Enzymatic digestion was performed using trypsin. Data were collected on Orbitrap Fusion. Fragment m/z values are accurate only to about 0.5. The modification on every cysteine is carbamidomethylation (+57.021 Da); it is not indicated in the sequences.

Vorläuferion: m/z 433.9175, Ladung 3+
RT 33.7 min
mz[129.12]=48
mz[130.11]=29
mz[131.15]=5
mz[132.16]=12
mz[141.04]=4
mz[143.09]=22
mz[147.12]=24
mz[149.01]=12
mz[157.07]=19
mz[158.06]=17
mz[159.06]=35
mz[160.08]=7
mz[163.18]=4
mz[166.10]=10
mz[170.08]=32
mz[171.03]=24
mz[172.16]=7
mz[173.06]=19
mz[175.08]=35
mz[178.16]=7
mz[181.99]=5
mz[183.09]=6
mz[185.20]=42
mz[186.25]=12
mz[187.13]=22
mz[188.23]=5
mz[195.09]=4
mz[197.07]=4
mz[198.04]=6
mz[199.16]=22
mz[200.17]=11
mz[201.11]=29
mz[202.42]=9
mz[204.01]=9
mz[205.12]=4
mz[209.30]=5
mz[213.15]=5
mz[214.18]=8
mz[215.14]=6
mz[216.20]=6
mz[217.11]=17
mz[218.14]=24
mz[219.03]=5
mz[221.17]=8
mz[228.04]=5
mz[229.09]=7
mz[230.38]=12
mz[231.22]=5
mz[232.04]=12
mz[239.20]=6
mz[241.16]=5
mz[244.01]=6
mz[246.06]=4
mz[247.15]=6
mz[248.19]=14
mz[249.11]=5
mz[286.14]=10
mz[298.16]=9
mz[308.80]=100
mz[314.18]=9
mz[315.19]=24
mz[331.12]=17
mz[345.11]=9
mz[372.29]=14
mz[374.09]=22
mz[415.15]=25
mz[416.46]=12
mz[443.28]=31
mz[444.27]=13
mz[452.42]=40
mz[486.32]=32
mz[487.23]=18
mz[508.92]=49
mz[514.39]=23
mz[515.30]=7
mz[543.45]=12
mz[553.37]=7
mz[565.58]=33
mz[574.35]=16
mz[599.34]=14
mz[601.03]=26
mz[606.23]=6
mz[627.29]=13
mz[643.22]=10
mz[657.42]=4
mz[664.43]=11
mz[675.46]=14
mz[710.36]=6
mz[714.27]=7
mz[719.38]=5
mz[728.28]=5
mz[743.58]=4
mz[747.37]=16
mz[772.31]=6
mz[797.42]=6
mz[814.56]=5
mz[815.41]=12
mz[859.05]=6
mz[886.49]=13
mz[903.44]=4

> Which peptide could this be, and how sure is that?
VAILATDGVERR (confidence 99%)

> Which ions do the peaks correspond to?
143.09: a2 | 175.08: y1 | 308.80: y5^2 | 314.18: y2-17 | 331.12: y2 | 443.28: y3-17 or y8-18^2 | 452.42: y8^2 | 508.92: y9^2 | 565.58: y10^2 | 599.34: y5-17 | 601.03: y11^2 | 903.44: y8